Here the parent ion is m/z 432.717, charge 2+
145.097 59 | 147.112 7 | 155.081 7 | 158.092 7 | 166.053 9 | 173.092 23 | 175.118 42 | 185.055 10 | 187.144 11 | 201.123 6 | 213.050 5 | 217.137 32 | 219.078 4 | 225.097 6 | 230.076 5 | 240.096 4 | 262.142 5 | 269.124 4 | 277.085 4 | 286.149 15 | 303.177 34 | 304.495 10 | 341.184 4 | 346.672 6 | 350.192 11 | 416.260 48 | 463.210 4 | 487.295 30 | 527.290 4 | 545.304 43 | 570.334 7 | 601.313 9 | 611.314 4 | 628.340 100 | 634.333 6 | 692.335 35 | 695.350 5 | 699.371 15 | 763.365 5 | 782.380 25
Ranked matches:
- TAM(+15.99)ELQR, 99%
Mods: oxidation on M3
Molecular formula: C34H61N11O13S
Monoisotopic mass: 863.4171 Da
Intensity explained: 67%
Cleavages seen: 6 of 6
From protein: SWI/SNF-related matrix-associated actin-dependent regulator of chromatin subfamily A member 5 (SMARCA5, O60264)
Position in protein: 993-999
Precursor neutral mass: 863.419 Da
Order taken from the database: none
Fragment matches: 145.097 a2, 155.081 b2-H2O, 158.092 y1-NH3, 173.092 b2, 175.118 y1, 219.078 AM(+15.99) internal, 277.085 M(+15.99)E internal, 286.149 y2-NH3, 303.177 y2, 346.672 y5++, 416.260 y3, 527.290 y4-H2O, 545.304 y4, 628.340 y5-CH4SO, 692.335 y5, 699.371 y6-CH4SO, 763.365 y6

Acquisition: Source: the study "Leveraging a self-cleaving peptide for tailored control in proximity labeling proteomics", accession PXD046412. The sample originates from Homo sapiens. Recorded for this sample: material: cells; extract: streptavidin pull-down of biotinylated proteins. Proteolysis was carried out with trypsin. Which instrument? Q Exactive HF. These are deconvoluted peaks, so an ion of higher charge, the precursor included, can appear at its 1+ m/z.